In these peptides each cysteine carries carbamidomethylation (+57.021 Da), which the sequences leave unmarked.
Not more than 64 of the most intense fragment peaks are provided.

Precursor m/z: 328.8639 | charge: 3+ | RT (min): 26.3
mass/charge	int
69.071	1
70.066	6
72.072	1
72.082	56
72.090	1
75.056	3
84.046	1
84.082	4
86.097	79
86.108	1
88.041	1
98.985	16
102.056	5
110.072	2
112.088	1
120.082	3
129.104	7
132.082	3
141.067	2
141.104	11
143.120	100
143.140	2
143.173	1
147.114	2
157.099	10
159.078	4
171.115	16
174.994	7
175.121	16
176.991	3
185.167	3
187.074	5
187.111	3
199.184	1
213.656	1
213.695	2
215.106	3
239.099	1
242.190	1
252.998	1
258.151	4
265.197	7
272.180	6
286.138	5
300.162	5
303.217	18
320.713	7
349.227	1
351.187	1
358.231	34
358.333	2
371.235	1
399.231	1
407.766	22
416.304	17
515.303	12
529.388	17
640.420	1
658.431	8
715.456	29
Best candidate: GILWPDKR [60%]
Peak labels:
- y1 +R, 175.121
- y2 +K, 303.217
- y4 +PD, 515.303
- y4^2+, 258.151
- y5^2+ +W, 351.187
- b2 +GI, 171.115
- y6-NH3^2+, 399.231
- a2, 143.120
- Imm-P, 70.066
- Imm-K-NH3, 84.082
- Imm-L/I, 86.097
- Imm-D, 88.041
- Imm-R-NH3, 112.088

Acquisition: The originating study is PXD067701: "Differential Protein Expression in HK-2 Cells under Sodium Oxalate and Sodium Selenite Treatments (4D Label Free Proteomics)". Source organism: Homo sapiens. Human proximal tubular HK-2 cells were exposed to sodium oxalate (with sodium selenite also studied) to investigate oxalate-induced injury and ferroptosis by label-free proteomics. These runs hold untreated HK-2 cells and sodium oxalate-treated cells, three replicates each. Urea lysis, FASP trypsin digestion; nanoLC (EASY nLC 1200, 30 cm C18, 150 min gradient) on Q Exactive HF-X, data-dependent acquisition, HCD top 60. Conditions of this sample: strain: HK-2; material: cells. Peptides were generated by digestion with trypsin. Dissociation method: HCD.